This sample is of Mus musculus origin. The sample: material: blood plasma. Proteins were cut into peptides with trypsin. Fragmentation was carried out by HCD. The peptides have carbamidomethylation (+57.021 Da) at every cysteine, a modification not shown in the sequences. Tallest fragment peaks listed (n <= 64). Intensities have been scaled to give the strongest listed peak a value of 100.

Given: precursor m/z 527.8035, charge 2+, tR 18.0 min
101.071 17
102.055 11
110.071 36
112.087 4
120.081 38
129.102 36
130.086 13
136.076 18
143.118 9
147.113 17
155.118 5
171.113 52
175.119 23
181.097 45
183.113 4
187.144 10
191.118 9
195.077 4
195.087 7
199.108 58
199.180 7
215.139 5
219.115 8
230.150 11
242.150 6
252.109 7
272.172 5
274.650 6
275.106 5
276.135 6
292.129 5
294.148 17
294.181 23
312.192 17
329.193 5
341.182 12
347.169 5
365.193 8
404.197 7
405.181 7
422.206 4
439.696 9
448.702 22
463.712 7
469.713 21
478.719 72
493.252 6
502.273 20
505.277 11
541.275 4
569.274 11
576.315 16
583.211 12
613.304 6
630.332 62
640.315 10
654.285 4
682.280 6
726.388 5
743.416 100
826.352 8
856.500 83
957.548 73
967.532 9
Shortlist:
- PTIIQNNVR	99%
Theoretical neutral mass: 1053.5931 Da
Mass error: -0.6 ppm
Share of listed intensity explained: 52%
Protein's organism: Mus musculus
Specificity: one end was not made by the enzyme
Identified fragments:
101.071 Imm-Q
112.087 Imm-R-NH3
171.113 a2
175.119 y1
181.097 b2-H2O
187.144 internal TI-CO
199.108 b2
215.139 internal TI
242.150 internal IQ
294.181 b3-H2O
312.192 b3
502.273 y4
613.304 y5-NH3
630.332 y5
726.388 y6-NH3
743.416 y6
856.500 y7
957.548 y8